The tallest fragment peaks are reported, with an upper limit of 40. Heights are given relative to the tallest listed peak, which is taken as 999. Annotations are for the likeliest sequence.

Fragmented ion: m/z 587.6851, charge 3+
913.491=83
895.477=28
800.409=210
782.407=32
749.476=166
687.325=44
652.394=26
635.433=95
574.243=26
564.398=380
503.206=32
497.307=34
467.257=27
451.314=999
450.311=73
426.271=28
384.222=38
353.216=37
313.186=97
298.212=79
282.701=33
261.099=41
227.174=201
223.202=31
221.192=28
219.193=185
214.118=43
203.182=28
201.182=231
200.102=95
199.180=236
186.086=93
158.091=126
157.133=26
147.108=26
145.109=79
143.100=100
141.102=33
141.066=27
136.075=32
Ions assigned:
y1 451.314
y2 564.398
y2^2 282.701
y3 635.433
y4 749.476
b2 227.174
b3 298.212
b4 426.271
b5 497.307
b8 800.409
b9 913.491
b8-H2O 782.407
b9-H2O 895.477
a2 199.180
NA-CO internal 158.091
NA internal 186.086
AQ internal 200.102
VN internal 214.118
LAQ internal 313.186
LAQA internal 384.222
Interpretation: ILAQATSDLVNAIK[iTRAQ8plex] (near certain, 99%)
Molecular formula: C71[13C]7H137N20[15N]O24
Monoisotopic mass: 1760.0351 Da
Stretches of unproven order: T6-D8

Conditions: Cleaved with trypsin. Acquired on Q Exactive.